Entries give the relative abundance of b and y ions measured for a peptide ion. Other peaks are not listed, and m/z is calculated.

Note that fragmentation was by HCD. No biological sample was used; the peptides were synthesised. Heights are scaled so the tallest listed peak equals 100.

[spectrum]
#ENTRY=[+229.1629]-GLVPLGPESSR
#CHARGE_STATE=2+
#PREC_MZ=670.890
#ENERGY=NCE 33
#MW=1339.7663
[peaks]
#1 (175.1190,15) y1
#2 (262.1510,4) y2
#3 (287.1917,15) b1
#4 (349.1830,22) y3
#5 (400.2757,57) b2
#6 (421.7220,2) y8^2+
#7 (499.3441,100) b3
#8 (575.2784,5) y5
#9 (596.3969,3) b4
#10 (632.2998,12) y6
#11 (709.4810,18) b5
#12 (745.3839,3) y7
#13 (766.5024,17) b6
#14 (842.4366,77) y8
#15 (941.5051,13) y9
#16 (992.5978,9) b8
#17 (1054.5891,4) y10
#18 (1079.6299,2) b9
#19 (1166.6619,4) b10

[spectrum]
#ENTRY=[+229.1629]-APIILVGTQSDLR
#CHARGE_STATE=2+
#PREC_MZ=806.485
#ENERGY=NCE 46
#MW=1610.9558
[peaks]
#1 (175.1190,52) y1
#2 (288.2030,100) y2
#3 (301.2073,57) b1
#4 (398.2601,18) b2
#5 (403.2299,3) y3
#6 (490.2620,2) y4
#7 (511.3441,33) b3
#8 (618.3206,2) y5
#9 (624.4282,31) b4
#10 (719.3682,2) y6
#11 (737.5123,13) b5
#12 (776.3897,6) y7
#13 (836.5807,2) b6
#14 (875.4581,5) y8
#15 (893.6022,1) b7
#16 (988.5422,5) y9
#17 (1101.6262,3) y10
#18 (1214.7103,1) y11
#19 (1311.7631,4) y12

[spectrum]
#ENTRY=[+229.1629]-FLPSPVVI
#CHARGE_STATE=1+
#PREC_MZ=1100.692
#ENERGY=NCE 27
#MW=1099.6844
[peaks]
#1 (231.1703,2) y2
#2 (377.2386,24) b1
#3 (427.2915,10) y4
#4 (490.3227,100) b2
#5 (587.3754,2) b3
#6 (611.3763,22) y6
#7 (674.4075,33) b4
#8 (724.4603,8) y7
#9 (870.5287,13) b6
#10 (969.5970,11) b7

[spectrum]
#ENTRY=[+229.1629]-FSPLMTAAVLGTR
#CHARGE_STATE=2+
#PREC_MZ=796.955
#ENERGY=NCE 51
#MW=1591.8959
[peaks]
#1 (175.1190,75) y1
#2 (276.1666,8) y2
#3 (333.1881,13) y3
#4 (377.2386,81) b1
#5 (446.2722,25) y4
#6 (460.2551,2) y9^2+
#7 (464.2707,83) b2
#8 (545.3406,9) y5
#9 (561.3234,7) b3
#10 (616.3777,7) y6
#11 (674.4075,100) b4
#12 (687.4148,9) y7
#13 (788.4625,5) y8
#14 (805.4479,34) b5
#15 (906.4957,16) b6
#16 (919.5030,5) y9
#17 (977.5328,9) b7
#18 (1032.5870,2) y10
#19 (1048.5698,3) b8
#20 (1129.6398,5) y11
#21 (1216.6719,2) y12

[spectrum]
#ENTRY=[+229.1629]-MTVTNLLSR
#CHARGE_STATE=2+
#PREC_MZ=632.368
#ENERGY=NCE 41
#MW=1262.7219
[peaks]
#1 (175.1190,72) y1
#2 (262.1510,17) y2
#3 (361.2107,29) b1
#4 (375.2350,10) y3
#5 (462.2584,45) b2
#6 (488.3191,8) y4
#7 (561.3268,41) b3
#8 (602.3621,9) y5
#9 (662.3745,41) b4
#10 (703.4097,14) y6
#11 (776.4174,100) b5
#12 (802.4781,11) y7
#13 (889.5015,29) b6
#14 (903.5258,29) y8
#15 (1002.5855,4) b7

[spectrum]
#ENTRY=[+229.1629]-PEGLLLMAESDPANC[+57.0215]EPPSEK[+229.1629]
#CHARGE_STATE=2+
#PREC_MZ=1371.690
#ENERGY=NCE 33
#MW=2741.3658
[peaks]
#1 (376.2757,25) y1
#2 (456.2656,15) b2
#3 (505.3183,4) y2
#4 (513.2870,6) b3
#5 (592.3503,4) y3
#6 (626.3711,22) b4
#7 (689.4031,10) y4
#8 (739.4551,26) b5
#9 (786.4559,100) y5
#10 (852.5392,30) b6
#11 (915.4985,7) y6
#12 (983.5797,19) b7
#13 (1054.6168,11) b8
#14 (1183.6594,14) b9
#15 (1189.5720,5) y8
#16 (1270.6914,3) b10
#17 (1357.6620,30) y10
#18 (1385.7184,27) b11
#19 (1553.8082,3) b13

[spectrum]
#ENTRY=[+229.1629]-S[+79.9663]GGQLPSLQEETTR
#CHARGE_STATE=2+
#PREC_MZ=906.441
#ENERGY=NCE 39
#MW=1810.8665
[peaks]
#1 (175.1190,99) y1
#2 (276.1666,22) y2
#3 (377.2143,51) y3
#4 (397.1686,24) b1
#5 (454.1900,5) b2
#6 (506.2569,43) y4
#7 (511.2115,8) b3
#8 (635.2995,12) y5
#9 (639.2701,39) b4
#10 (752.3541,27) b5
#11 (763.3581,18) y6
#12 (876.4421,15) y7
#13 (963.4742,13) y8
#14 (1060.5270,100) y9
#15 (1173.6110,17) y10
#16 (1358.6910,8) y12
#17 (1415.7125,20) y13

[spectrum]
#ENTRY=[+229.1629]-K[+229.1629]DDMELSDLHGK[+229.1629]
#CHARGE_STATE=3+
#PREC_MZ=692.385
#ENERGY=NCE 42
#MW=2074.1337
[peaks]
#1 (285.6817,24) y3^2+
#2 (294.2177,5) b1^2+
#3 (351.7312,14) b2^2+
#4 (376.2757,45) y1
#5 (409.2446,61) b3^2+
#6 (433.2972,100) y2
#7 (474.7649,8) b4^2+
#8 (539.2862,36) b5^2+
#9 (570.3561,31) y3
#10 (587.4281,12) b1
#11 (595.8282,7) b6^2+
#12 (639.3442,5) b7^2+
#13 (683.4402,13) y4
#14 (696.8577,28) b8^2+
#15 (702.4550,8) b2
#16 (798.4671,4) y5
#17 (817.4820,15) b3
#18 (885.4991,6) y6
#19 (948.5225,4) b4
#20 (1077.5651,8) b5
#21 (1392.7081,10) b8

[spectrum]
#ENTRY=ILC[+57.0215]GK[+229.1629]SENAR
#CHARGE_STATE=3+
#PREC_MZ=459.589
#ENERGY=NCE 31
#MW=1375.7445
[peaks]
#1 (175.1190,8) y1
#2 (227.1754,6) b2
#3 (360.1990,4) y3
#4 (387.2061,1) b3
#5 (444.7624,7) b6^2+
#6 (467.2694,4) y6^2+
#7 (489.2416,2) y4
#8 (495.7801,29) y7^2+
#9 (575.7955,100) y8^2+
#10 (632.3375,34) y9^2+